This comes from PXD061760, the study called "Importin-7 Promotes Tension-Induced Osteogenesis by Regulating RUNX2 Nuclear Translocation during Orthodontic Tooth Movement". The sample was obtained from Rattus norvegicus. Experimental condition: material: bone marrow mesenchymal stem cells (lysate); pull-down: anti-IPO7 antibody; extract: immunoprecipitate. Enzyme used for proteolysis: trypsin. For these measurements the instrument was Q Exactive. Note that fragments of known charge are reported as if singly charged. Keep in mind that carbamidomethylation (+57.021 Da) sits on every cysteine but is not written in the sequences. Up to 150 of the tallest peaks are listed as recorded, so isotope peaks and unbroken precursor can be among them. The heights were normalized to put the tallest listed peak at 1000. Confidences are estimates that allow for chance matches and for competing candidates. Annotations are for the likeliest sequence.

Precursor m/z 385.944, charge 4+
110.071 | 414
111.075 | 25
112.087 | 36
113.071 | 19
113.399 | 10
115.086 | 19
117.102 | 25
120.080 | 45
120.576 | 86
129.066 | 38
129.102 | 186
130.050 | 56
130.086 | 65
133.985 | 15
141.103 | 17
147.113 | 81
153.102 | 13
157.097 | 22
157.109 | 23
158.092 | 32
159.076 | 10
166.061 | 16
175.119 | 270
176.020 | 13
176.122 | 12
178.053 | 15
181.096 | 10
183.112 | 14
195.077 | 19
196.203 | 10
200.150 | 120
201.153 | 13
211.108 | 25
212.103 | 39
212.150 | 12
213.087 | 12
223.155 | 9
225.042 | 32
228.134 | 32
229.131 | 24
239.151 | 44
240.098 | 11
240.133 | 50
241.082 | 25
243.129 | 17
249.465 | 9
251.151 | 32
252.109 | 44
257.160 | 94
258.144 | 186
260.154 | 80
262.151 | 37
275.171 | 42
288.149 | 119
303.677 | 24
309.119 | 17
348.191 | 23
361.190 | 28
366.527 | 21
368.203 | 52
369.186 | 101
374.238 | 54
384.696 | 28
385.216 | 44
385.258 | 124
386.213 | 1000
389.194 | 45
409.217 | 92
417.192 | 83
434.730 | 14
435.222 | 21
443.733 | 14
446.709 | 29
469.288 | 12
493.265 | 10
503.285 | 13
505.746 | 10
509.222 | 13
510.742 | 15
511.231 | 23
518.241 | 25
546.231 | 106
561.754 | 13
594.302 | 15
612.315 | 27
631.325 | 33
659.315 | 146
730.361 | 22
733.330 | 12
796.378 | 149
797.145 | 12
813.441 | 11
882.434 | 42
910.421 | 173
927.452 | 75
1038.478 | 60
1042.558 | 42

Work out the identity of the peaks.
y1 147.113 | y2 275.171 | y3 374.238 | y4 503.285 | y7 882.434 | b2 288.149 | b3 417.192 | b4 546.231 | b5 659.315 | b6 796.378 | b7 910.421 | b8 1038.478 | y1-18 129.102 | y1-17 130.086 | y2-18 257.160 | y2-17 258.144 | b7-18^2+ 446.709 | b8-18^2+ 510.742 | b8-17^2+ 511.231 | a2 260.154 | a3 389.194 | a4 518.241 | a5 631.325 | internal LH-28 223.155 | internal VQ 228.134 | internal LH 251.151 | internal HN 252.109 | imm. H 110.071 | imm. R-17 112.087 | imm. H 13C 111.075

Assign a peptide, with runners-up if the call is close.
RMEELHNQEVQK (firm)

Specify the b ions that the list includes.
b2, b3, b4, b5, b6, b7 and b8.

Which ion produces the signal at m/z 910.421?
m/z: 910.421 | Ion: b7 | Description: the first 7 residues (RMEELHN), charge 1+

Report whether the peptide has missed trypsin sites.
n = 1; after R1.

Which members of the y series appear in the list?
y1, y2, y3, y4 and y7.